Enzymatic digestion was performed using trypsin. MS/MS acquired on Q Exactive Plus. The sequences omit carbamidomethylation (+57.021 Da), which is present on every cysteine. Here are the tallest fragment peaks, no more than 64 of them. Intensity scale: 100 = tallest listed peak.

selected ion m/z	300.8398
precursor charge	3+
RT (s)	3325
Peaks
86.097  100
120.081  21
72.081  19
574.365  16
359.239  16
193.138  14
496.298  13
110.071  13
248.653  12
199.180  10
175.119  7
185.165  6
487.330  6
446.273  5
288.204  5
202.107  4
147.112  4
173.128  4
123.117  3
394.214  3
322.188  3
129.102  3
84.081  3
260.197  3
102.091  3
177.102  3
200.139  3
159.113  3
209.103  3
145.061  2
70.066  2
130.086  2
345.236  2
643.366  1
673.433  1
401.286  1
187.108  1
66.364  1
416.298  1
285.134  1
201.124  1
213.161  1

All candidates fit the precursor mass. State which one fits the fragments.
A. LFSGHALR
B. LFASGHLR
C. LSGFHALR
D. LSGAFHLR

Answer: C (LSGFHALR).

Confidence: secure
Peak assignments: 86.097 imm(L/I), 110.071 imm(H), 120.081 imm(F), 145.061 int. SG, 173.128 a(2)+, 175.119 y(1)+, 201.124 b(2)+, 209.103 int. HA, 248.653 y(4)++, 285.134 int. FH, 288.204 y(2)+, 322.188 y(5)++, 359.239 y(3)+, 394.214 y(7)++, 496.298 y(4)+, 643.366 y(5)+